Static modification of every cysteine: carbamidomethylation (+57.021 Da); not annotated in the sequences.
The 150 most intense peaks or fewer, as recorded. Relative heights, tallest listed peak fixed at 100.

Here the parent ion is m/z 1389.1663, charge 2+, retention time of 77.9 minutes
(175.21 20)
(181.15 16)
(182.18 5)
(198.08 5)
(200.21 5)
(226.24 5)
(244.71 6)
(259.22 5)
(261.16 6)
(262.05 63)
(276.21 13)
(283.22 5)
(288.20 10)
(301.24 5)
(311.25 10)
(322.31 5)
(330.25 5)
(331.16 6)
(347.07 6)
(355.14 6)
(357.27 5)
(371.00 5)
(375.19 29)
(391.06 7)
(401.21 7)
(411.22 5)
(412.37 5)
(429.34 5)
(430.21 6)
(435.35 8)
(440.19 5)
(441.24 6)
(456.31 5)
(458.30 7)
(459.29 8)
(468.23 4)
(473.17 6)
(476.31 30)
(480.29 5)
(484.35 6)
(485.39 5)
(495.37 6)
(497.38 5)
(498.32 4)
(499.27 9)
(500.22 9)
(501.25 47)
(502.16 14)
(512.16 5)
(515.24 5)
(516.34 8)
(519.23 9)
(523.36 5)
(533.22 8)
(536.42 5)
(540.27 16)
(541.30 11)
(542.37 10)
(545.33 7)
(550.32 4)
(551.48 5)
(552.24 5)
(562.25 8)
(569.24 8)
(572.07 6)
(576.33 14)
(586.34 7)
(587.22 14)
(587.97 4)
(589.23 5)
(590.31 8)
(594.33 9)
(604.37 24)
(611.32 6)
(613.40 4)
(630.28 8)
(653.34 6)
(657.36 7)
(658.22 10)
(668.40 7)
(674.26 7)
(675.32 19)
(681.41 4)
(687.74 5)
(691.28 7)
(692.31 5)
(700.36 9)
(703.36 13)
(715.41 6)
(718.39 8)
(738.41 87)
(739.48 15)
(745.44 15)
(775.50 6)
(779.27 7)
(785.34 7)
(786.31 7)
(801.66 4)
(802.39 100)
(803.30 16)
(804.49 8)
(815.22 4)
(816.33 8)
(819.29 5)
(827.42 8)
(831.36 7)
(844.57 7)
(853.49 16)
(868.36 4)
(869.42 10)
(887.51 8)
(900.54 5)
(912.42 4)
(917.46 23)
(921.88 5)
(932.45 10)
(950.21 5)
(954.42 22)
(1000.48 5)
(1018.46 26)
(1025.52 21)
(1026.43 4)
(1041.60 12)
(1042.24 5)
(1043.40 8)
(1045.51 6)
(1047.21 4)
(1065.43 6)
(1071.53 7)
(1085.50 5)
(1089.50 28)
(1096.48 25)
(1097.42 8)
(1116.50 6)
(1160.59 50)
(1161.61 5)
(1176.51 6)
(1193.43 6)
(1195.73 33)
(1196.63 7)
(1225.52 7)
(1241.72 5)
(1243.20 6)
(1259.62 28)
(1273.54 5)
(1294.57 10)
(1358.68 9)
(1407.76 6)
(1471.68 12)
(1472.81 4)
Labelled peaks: 175.21 = y1, 276.21 = y2, 501.25 = y4, 745.44 = y6, 802.39 = y7, 917.46 = y8, 1018.46 = y9, 1089.50 = y10, 1160.59 = y11, 1259.62 = y12, 1358.68 = y13, 1471.68 = y14, 691.28 = b7, 819.29 = b8, 1065.43 = b10, 1193.43 = b12, 630.28 = y5-H2O, 785.34 = y7-NH3, 1000.48 = y9-H2O, 1071.53 = y10-H2O, 261.16 = b2-NH3, 674.26 = b7-NH3, 932.45 = b9-H2O, 1176.51 = b12-NH3, 502.16 = y4 M+1, 803.30 = y7 M+1, 1161.61 = y11 M+1, 1472.81 = y14 M+1
Match: NM[+31.9898]ITGAAQMDGAILVVAATDGPM[+15.9949]PQTR - 75%; else NMITGAAQM[+31.9898]DGAILVVAATDGPM[+15.9949]PQTR - 5%
Measured neutral mass: 2776.318 Da

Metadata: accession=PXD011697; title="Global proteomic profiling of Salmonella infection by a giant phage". Sample from Salmonella phage SPN3US. Sample conditions: material: cells; medium: M9CA medium with glucose. The protease here was trypsin. The spectra were recorded on Orbitrap Fusion Lumos. Fragment masses are of low resolution, good to about 0.5 m/z.